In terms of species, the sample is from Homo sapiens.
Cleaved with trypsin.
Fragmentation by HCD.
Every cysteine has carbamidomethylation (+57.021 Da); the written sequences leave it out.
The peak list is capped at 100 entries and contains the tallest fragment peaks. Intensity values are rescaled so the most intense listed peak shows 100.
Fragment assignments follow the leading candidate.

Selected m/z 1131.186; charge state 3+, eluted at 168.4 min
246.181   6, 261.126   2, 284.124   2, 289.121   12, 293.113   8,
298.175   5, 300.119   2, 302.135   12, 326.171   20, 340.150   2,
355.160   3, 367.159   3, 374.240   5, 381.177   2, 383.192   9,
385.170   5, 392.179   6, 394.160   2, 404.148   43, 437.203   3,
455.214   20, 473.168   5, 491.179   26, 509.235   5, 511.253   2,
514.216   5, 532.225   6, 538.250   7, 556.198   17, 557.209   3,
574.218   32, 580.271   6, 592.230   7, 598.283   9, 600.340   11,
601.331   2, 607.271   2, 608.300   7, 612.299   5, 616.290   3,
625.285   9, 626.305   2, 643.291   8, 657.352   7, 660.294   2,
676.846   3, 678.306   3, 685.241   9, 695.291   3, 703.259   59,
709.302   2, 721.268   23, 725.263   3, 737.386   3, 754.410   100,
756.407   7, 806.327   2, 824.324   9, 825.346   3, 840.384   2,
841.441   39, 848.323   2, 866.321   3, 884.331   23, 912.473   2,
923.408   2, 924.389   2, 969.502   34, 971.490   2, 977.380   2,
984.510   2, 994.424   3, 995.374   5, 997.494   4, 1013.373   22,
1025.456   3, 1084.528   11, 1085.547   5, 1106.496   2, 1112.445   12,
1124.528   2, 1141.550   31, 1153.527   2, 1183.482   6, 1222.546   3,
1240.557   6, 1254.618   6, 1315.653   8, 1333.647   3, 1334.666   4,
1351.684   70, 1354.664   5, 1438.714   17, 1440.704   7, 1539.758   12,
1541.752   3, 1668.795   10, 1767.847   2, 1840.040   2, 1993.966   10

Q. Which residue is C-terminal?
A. That is lysine (K).

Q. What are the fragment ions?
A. y2 at 246.181; a2 at 261.126; int. GPE at 284.124; b2 at 289.121; int. EY at 293.113; int. SPL at 298.175; int. VDS at 302.135; int. PEV at 326.171; b3-CH4SO at 340.150; int. QPE at 355.160; y3 at 374.240; int. PGPE at 381.177; int. PLGD at 383.192; int. YEV at 392.179; int. TEY at 394.160; b3 at 404.148; int. PEVE at 455.214; b4-H2O at 473.168; b4 at 491.179; int. PGPEQ at 509.235; int. PLGDGA at 511.253; b5-H2O at 574.218; b5 at 592.230; y5 at 600.340; int. PGPEQV at 608.300; int. PEVETS at 643.291; y6 at 657.352; b6-H2O at 703.259; b6 at 721.268; y7-NH3 at 737.386; y7 at 754.410; y8 at 841.441; b7-H2O at 866.321; b7 at 884.331; y9 at 912.473; y10 at 969.502; b8-H2O at 995.374; y20++ at 997.494; b8 at 1013.373; y11 at 1084.528; b9 at 1112.445; y12-NH3 at 1124.528; y12 at 1141.550; b10 at 1183.482; y13 at 1254.618; y14-NH3 at 1334.666; y14 at 1351.684; y15 at 1438.714; y16 at 1539.758; y17 at 1668.795; y18 at 1767.847; y20 at 1993.966

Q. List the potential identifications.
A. (ac)-M(ox)VDSTEYEVASQPEVETSPLGDGASPGPEQVK, 99%

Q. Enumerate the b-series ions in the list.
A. b2, b3, b4, b5, b6, b7, b8, b9 and b10.

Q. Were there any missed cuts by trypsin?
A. None present.

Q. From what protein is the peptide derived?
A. Y+L amino acid transporter 1 (SLC7A7, Q9UM01), residues 1 to 32.